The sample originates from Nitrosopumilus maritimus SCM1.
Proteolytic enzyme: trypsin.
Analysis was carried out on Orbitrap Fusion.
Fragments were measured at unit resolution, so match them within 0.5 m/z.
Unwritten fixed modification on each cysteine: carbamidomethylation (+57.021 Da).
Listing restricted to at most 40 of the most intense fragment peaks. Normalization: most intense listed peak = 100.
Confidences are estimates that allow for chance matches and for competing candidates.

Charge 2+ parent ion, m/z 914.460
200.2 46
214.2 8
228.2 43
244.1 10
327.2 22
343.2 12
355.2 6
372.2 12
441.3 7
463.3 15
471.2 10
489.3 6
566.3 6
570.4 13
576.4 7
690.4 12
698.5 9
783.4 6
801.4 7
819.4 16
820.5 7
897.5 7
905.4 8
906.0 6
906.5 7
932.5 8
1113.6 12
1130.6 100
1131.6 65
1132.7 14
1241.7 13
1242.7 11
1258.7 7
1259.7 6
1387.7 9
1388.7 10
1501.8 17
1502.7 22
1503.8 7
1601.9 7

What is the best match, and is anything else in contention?
NIVNEQPTLENIDNSK - 99%

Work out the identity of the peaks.
200.2 (a2+), 228.2 (b2+), 327.2 (b3+), 441.3 (b4+), 463.3 (y4+), 570.4 (b5+), 576.4 (y5+), 690.4 (y6+), 698.5 (b6+), 801.4 (y7-H2O+), 819.4 (y7+), 820.5 (y7+ M+1), 905.4 (p-H2O++), 932.5 (y8+), 1113.6 (y10-NH3+), 1130.6 (y10+), 1131.6 (y10+ M+1), 1241.7 (y11-NH3+), 1242.7 (y11-NH3+ M+1), 1258.7 (y11+), 1259.7 (y11+ M+1), 1387.7 (y12+), 1388.7 (y12+ M+1), 1501.8 (y13+)

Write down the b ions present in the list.
b2, b3, b4, b5 and b6.